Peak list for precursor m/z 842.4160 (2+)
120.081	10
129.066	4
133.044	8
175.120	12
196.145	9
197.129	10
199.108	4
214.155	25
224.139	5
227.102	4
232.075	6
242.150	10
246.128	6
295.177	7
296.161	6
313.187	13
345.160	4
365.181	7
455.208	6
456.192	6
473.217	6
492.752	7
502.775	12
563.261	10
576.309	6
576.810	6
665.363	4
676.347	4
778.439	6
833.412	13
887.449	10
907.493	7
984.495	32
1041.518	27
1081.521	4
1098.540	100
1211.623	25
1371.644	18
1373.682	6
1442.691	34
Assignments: y1 +R = 175.12, y4 +C(cam)LD = 563.26, y5 +I = 676.35, y7 +PN = 887.45, y8 +P = 984.50, y8++ = 492.75, y9 +G = 1041.52, y10 +G = 1098.54, y11 +I = 1211.62, y12 +C(cam) = 1371.64, y13 +A = 1442.69, b2 +QI = 242.15, b3 +A = 313.19, b4 +C(cam) = 473.22, y10-NH3 = 1081.52, b2-H2O = 224.14, b3-H2O = 295.18, b3-NH3 = 296.16, b4-H2O = 455.21, b4-NH3 = 456.19, a2 = 214.16, p-H2O++ = 833.41, AC(cam) internal = 232.08, IAC(cam) internal = 345.16, C(cam) immonium = 133.04
Match: QIAC(cam)IGGPPNIC(cam)LDR (secure)
Mods: carbamidomethylation on C4 and carbamidomethylation on C12
Mass error: -3.4 ppm
Bonds covered: 10 of 14
Species: Homo sapiens
Observed mass: 1682.817 Da
Order not fixed by the main ion series: Q1-I2, P9-N10, C12-D14

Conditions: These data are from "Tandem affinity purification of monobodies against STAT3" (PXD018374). Origin (species): Homo sapiens. The mass spectrometer was Q Exactive.